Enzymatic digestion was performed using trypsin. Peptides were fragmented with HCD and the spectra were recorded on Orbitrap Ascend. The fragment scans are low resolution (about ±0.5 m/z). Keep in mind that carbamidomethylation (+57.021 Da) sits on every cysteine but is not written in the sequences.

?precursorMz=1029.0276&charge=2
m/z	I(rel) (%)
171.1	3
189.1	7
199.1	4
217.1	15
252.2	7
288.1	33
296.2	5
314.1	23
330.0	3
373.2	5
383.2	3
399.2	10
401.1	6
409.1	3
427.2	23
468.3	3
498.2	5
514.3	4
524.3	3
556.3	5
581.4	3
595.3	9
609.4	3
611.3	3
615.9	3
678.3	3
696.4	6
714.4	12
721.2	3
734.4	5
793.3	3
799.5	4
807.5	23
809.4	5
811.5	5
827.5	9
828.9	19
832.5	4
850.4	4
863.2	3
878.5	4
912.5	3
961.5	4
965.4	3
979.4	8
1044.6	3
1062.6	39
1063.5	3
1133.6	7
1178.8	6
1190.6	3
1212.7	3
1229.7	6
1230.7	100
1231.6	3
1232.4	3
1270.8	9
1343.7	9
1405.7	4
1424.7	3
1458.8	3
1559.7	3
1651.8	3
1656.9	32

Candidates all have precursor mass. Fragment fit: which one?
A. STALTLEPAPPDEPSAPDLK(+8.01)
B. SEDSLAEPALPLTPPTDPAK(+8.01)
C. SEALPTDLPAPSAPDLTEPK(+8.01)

Selected: C, SEALPTDLPAPSAPDLTEPK(+8.01). Matched b and y ions stand at 4 for A, 4 for B and 20 for C.

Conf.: very high
Identified fragments: y12 1230.7 | y10 1062.6 | b3 288.1 | y16 1656.9 | y7 807.5 | y16(2+) 828.9 | b2 217.1 | b7 714.4 | b8 827.5 | y5 595.3 | y13 1343.7 | y2 252.2 | y11 1133.6 | a2 189.1 | b4 401.1 | b7-18 696.4 | a4 373.2 | b8-18 809.4 | b5 498.2 | a8 799.5 | y8 878.5 | b2-18 199.1 | y15 1559.7 | y12-18 1212.7 | y12(2+) 615.9 | y12+i 1231.6 | y9 965.4 | y10-18 1044.6 | y10+i 1063.5 | y14 1458.8 | b6-18 581.4 | b4-18 383.2